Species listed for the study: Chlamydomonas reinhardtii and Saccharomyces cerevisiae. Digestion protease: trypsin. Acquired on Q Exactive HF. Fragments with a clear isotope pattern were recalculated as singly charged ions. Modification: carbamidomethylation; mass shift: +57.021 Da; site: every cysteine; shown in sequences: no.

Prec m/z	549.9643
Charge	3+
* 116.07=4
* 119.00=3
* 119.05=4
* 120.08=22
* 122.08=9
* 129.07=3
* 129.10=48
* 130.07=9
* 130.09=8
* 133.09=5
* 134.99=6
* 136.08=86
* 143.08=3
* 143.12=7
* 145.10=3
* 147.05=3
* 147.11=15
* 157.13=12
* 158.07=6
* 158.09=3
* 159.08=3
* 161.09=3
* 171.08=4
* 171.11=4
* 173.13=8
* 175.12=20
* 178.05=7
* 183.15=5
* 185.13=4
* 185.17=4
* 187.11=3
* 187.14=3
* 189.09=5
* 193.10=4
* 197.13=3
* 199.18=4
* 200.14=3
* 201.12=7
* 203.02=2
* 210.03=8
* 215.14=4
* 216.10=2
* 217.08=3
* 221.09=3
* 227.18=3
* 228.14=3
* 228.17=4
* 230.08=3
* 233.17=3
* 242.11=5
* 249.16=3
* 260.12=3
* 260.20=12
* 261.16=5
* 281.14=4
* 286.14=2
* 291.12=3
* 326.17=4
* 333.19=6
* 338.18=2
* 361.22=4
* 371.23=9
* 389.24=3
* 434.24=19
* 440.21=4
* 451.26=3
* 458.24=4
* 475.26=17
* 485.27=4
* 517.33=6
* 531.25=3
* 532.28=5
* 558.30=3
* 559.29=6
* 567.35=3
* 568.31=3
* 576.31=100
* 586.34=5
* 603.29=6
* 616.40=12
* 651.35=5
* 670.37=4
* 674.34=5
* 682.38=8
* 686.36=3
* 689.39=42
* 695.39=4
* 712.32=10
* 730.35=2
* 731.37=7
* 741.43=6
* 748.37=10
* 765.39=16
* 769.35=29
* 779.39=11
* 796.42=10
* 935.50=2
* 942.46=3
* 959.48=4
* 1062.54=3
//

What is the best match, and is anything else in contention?
[+42.0106]-SVKPIDNYITNSVR
Conf.: 90%
Runners-up: none

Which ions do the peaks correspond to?
136.08 immonium Y; 158.09 y1-NH3; 175.12 y1; 201.12 a2; 326.17 int PID; 361.22 y3; 440.21 int PIDN; 458.24 y4-NH3; 475.26 y4; 558.30 y5-H2O; 559.29 y5-NH3; 567.35 b5; 576.31 y5; 682.38 b6; 689.39 y6; 779.39 b7-NH3; 796.42 b7; 942.46 b8-NH3; 959.48 b8